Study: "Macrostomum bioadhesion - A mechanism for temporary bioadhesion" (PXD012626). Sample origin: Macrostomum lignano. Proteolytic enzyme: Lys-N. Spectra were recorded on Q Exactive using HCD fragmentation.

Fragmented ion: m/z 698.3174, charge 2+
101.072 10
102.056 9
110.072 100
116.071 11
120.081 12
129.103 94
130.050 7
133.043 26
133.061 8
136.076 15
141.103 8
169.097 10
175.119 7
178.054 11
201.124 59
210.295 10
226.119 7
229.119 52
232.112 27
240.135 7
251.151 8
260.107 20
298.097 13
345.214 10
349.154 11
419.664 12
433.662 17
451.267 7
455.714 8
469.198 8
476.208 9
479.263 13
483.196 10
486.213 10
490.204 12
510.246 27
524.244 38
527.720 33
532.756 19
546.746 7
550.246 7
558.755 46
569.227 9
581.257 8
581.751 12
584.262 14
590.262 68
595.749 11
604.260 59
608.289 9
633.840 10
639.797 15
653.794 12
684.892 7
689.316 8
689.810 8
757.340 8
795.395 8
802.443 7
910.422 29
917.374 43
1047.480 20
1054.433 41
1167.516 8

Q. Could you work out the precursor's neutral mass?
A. First m/z − 1.00728, then × 2: 1394.620 Da.

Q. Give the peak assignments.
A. 349.154 is y3+, 486.213 is y4+, 757.340 is y6+, 917.374 is y7+, 1054.433 is y8+, 527.720 is y8++, 1167.516 is y9+, 584.262 is y9++, 229.119 is b2+, 479.263 is b4+, 795.395 is b6+, 910.422 is b7+, 455.714 is b7++, 1047.480 is b8+, 524.244 is b8++, 604.260 is b9++, 653.794 is b10++, 595.749 is b9-NH3++, 201.124 is a2+, 451.267 is a4+, 689.316 is p-H2O++, 689.810 is p-NH3++, 232.112 is int C[+57.0215]V-CO, 251.151 is int LH, 260.107 is int C[+57.0215]V, 298.097 is int HC[+57.0215], 569.227 is int HC[+57.0215]RD, 110.072 is imm H, 133.043 is imm C(cam)

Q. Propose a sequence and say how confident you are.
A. DLLHC[+57.0215]RDHC[+57.0215]VA
Estimated probability: 0.99

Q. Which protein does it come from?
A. Cytochrome b-c1 complex subunit 6 (BOX15_Mlig008739g1, A0A267FHK4), residues 62 to 72 (shared; other genes: 2).

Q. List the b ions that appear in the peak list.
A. b2, b4, b6, b7, b8, b9 and b10.